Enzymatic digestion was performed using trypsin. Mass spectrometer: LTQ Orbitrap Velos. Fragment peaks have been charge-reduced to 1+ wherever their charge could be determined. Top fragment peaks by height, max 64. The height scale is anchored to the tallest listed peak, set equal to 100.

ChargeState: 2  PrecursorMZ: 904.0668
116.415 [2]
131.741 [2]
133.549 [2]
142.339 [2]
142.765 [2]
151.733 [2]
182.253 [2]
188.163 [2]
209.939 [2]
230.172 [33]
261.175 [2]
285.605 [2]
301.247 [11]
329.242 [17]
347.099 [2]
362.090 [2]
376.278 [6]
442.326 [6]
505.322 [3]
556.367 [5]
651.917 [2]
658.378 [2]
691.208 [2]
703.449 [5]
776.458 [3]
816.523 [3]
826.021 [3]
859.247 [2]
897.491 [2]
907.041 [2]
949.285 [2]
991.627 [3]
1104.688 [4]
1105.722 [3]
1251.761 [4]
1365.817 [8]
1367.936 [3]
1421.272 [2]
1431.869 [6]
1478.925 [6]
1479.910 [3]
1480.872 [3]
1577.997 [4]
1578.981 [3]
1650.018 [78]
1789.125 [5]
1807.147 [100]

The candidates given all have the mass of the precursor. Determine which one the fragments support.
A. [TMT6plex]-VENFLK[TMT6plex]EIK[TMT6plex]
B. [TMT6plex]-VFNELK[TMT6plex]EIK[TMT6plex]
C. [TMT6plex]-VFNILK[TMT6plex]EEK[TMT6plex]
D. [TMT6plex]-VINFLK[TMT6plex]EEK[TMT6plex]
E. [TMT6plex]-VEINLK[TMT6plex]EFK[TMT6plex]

The answer is [TMT6plex]-VINFLK[TMT6plex]EEK[TMT6plex], option D.

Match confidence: very high, 99%
Marked peaks:
whole tag: 230.172
a1: 301.247
b1: 329.242
y1: 376.278
b2: 442.326
y2: 505.322
b3: 556.367
b7++: 651.917
b4: 703.449
b5: 816.523
y4: 991.627
y5: 1104.688
y6: 1251.761
y7: 1365.817
b8: 1431.869
y8: 1478.925
prec: 1807.147